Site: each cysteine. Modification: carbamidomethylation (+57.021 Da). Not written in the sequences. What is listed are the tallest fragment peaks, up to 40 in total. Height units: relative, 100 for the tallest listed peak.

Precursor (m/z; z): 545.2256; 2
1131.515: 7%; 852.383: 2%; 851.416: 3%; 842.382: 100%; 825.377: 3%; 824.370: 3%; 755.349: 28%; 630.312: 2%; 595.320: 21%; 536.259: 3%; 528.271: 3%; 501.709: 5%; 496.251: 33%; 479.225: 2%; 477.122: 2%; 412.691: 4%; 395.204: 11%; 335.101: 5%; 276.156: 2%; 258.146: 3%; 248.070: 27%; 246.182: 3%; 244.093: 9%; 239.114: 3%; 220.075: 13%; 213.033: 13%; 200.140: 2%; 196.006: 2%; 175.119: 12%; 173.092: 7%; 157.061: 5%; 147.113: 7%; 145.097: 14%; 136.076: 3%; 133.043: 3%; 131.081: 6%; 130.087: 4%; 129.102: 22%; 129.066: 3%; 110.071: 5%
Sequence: SCSCVTGYR
Certainty: 0.99
Also possible: none
Share of listed intensity explained: 68%
Bond coverage: 7 of 8
Source protein: Vitamin K-dependent protein C (proca, A0A8D3D1Q5)
Protein positions: 149-157
Organism: Scophthalmus maximus
Matched peaks: 175.12 y1 +R, 395.20 y3 +GY, 496.25 y4 +T, 595.32 y5 +V, 755.35 y6 +C, 842.38 y7 +S, 501.71 y8++ +C, 248.07 b2 +SC, 335.10 b3 +S, 479.23 y4-NH3, 824.37 y7-H2O, 412.69 y7-H2O++, 477.12 b4-H2O, 220.08 a2, 258.15 internal-VTG, 133.04 Imm-C(cam), 136.08 Imm-Y, 825.38 y7-H2O 13C

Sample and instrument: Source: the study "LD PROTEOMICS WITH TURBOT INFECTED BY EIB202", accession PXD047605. The sample is from Scophthalmus maximus. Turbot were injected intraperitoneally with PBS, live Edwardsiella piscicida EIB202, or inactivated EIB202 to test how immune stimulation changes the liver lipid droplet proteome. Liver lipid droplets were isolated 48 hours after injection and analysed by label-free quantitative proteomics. Sample details: material: liver lipid droplets; time: 48 hours post-injection; treatment: PBS injection (control). The enzyme used for digestion was trypsin. The instrument in this experiment was Q Exactive HF; ions were fragmented by HCD.